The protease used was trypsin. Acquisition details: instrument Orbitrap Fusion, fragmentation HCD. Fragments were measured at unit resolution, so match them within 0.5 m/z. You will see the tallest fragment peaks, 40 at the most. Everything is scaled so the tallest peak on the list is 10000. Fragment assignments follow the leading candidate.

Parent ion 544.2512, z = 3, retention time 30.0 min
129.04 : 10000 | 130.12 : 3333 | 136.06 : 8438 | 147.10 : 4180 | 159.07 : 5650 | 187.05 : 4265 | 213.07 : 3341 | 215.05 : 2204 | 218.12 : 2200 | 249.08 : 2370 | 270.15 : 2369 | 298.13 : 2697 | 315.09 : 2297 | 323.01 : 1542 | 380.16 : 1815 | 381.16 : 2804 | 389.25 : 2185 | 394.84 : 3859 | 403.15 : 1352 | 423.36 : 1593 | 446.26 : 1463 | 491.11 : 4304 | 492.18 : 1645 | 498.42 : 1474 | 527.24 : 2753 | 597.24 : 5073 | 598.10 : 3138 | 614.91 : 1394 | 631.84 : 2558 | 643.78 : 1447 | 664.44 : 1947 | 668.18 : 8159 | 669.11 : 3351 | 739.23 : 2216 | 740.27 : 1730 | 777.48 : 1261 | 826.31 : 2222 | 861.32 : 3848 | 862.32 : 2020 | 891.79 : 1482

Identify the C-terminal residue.
Lysine, written K.

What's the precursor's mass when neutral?
The expression (m/z − 1.00728) × 3 evaluates to 1629.732 Da.

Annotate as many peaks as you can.
* 129.04 = y1-H2O
* 136.06 = Imm-Y
* 147.10 = y1
* 159.07 = Imm-W
* 218.12 = y2
* 298.13 = b2-NH3
* 315.09 = b2
* 381.16 = y3
* 403.15 = b6^2+
* 527.24 = b4
* 597.24 = y5
* 668.18 = y6
* 669.11 = y6 isotope
* 739.23 = y7
* 826.31 = y8

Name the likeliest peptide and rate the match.
WKPDYDSAASEYAK 99%